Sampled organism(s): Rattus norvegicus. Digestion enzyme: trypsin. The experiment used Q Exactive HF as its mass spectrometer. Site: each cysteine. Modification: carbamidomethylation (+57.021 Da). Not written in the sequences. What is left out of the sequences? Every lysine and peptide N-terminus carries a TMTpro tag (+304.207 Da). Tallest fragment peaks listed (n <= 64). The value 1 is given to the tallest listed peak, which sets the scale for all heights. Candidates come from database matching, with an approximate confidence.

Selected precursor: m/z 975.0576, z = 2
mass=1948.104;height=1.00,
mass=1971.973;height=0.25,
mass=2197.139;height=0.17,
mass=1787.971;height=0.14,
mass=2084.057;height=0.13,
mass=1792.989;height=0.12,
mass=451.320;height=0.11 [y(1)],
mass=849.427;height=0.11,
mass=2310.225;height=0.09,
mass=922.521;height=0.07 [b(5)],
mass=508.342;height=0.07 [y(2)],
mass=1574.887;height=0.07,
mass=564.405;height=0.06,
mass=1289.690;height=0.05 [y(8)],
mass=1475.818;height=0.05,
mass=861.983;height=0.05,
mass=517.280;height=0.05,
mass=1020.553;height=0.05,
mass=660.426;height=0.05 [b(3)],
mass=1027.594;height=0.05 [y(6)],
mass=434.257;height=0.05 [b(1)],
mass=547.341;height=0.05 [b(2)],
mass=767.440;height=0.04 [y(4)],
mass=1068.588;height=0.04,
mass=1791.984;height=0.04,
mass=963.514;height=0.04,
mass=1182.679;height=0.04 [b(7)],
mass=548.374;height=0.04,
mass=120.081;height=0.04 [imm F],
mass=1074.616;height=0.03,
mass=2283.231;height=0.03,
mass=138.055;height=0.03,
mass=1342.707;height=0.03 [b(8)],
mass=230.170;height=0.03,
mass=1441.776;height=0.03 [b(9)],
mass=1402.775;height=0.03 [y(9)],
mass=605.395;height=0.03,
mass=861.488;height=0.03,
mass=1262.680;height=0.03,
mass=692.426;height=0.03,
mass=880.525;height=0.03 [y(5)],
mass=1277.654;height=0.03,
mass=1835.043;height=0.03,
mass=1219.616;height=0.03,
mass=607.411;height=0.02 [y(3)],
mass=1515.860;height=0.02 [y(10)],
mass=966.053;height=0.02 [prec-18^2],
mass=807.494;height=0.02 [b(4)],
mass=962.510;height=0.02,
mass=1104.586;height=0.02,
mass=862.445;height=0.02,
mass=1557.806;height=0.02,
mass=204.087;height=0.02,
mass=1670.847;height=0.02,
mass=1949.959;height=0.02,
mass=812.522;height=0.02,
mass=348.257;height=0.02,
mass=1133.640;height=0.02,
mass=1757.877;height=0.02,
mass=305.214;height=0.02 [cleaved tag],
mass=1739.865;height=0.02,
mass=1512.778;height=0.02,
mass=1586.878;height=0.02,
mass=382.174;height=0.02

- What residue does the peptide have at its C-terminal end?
  Lysine, i.e. K.

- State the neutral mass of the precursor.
  1948.101 Da, the result of (m/z minus 1.00728) times 2.

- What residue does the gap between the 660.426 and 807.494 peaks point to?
  The interval measures 147.068 and matches phenylalanine (F), residue mass 147.068.

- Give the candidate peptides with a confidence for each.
    EIIFDFLCVGK, 0.99

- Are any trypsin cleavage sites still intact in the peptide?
  No, none.

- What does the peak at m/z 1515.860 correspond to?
  The identity of the m/z 1515.860 peak is y(10): the last 10 residues (IIFDFLCVGK), charge 1+.